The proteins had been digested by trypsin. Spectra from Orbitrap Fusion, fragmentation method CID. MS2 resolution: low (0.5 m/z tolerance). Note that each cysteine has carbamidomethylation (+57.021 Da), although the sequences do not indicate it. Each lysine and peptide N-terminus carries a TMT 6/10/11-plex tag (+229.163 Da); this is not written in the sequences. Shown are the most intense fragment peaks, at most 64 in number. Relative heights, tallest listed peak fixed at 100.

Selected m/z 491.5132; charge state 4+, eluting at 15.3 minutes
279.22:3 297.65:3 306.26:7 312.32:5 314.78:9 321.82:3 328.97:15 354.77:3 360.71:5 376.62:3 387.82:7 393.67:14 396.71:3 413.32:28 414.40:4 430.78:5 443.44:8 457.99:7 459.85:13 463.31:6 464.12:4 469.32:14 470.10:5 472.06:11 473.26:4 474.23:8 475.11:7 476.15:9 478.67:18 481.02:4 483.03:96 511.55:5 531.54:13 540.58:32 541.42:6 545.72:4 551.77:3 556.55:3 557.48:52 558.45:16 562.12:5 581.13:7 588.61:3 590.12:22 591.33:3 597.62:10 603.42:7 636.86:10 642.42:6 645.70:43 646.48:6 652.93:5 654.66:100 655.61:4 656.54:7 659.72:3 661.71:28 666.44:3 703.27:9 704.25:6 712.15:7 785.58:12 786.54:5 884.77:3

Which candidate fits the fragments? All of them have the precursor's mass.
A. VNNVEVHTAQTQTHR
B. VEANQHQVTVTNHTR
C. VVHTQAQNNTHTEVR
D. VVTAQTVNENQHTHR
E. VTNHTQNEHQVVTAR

A, VNNVEVHTAQTQTHR.

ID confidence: 0.99
Peak annotations: 312.32 is y2 | 328.97 is b4++ | 393.67 is y10+++ or b5++ | 413.32 is y3 | 414.40 is y3 isotope | 443.44 is b2 | 472.06 is y8++ | 511.55 is b7++ | 531.54 is y9-H2O++ | 540.58 is y9++ | 557.48 is b3 | 558.45 is b3 isotope | 590.12 is y10++ | 597.62 is b9++ | 642.42 is y5 | 654.66 is y11++ | 656.54 is b4 | 661.71 is b10++ | 785.58 is b5 | 786.54 is b5 isotope | 884.77 is b6